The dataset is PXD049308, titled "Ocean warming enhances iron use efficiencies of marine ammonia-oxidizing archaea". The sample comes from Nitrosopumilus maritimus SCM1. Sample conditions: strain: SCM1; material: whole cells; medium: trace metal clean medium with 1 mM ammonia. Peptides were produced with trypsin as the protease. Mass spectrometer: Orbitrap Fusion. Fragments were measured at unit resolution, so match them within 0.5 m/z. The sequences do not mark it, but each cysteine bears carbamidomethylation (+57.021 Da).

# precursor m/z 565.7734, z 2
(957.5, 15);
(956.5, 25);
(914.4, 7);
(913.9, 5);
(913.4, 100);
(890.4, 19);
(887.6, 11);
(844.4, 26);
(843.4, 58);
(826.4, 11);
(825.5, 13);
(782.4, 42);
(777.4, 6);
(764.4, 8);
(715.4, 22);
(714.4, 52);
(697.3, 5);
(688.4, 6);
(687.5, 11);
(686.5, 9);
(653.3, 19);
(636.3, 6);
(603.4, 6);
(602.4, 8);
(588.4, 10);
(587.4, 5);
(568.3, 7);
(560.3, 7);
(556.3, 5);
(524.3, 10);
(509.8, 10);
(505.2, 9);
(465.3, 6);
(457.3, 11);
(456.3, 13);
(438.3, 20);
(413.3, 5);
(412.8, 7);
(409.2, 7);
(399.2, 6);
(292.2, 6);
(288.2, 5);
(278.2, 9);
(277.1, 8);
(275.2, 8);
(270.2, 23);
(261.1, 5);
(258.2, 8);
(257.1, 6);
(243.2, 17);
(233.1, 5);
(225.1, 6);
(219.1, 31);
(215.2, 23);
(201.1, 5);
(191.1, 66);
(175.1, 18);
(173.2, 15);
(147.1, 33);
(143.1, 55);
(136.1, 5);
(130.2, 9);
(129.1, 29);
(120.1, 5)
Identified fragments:
  843.4 y6+
  714.4 y5+
  147.1 y1+ or a2+
  129.1 y1-H2O+
  844.4 y6+ iso1
  956.5 y7+
  270.2 b3-H2O+
  715.4 y5+ iso1
  438.3 y3+
  175.1 b2+
  957.5 y7+ iso1
  825.5 y6-H2O+
  258.2 y2-NH3+
  275.2 y2+
  399.2 b4-H2O+
  257.1 y2-H2O+
  136.1 imm. Y
  288.2 b3+
  413.3 y6-H2O++
  697.3 y5-NH3+
  120.1 imm. F
Top candidate: SSLEFEYQK
Match confidence: firm, 99%
Alternatives: none
Mods: none | Monoisotopic mass: 1129.5292 Da | From protein: Hydroxymethylglutaryl-CoA synthase (Nmar_0828, A9A5L3) | Location: 359-367 | Taxon: Nitrosopumilus maritimus | Residues whose order the peaks leave open: F5-E6, Q8-K9